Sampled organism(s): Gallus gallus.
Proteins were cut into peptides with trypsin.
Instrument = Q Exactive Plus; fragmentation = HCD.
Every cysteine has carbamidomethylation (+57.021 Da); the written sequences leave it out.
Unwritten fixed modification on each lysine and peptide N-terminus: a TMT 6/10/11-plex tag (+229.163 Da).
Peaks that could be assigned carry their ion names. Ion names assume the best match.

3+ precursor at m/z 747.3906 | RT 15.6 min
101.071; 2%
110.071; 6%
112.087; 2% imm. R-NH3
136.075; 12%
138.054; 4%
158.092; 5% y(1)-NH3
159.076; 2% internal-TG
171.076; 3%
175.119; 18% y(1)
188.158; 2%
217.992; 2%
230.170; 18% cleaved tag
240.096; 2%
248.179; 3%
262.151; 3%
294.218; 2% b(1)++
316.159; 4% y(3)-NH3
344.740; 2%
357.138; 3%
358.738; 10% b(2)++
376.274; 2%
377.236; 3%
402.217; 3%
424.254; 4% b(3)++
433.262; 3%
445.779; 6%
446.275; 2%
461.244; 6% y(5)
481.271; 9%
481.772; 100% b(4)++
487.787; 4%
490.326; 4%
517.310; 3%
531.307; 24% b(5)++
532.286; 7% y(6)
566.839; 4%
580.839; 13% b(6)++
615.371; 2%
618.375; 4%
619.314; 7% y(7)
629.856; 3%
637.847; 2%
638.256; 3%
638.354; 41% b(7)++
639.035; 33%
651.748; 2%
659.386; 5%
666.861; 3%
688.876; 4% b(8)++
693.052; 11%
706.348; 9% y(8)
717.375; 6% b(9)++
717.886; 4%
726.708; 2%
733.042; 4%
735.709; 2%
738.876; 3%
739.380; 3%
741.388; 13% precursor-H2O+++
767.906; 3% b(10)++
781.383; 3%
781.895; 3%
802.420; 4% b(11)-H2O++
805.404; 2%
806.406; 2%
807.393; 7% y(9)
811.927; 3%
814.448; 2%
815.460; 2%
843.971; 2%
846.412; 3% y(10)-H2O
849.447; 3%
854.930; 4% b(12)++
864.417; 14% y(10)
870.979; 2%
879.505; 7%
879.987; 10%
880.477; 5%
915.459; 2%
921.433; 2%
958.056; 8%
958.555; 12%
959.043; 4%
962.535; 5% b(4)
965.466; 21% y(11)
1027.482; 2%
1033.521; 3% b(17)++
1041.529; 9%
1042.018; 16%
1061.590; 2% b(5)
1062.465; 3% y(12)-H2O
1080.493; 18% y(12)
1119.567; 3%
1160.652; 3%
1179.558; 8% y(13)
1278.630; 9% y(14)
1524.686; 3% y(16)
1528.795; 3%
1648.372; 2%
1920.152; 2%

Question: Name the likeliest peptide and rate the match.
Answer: KEMDVVDTGTSSAGASAR
Probability: 99%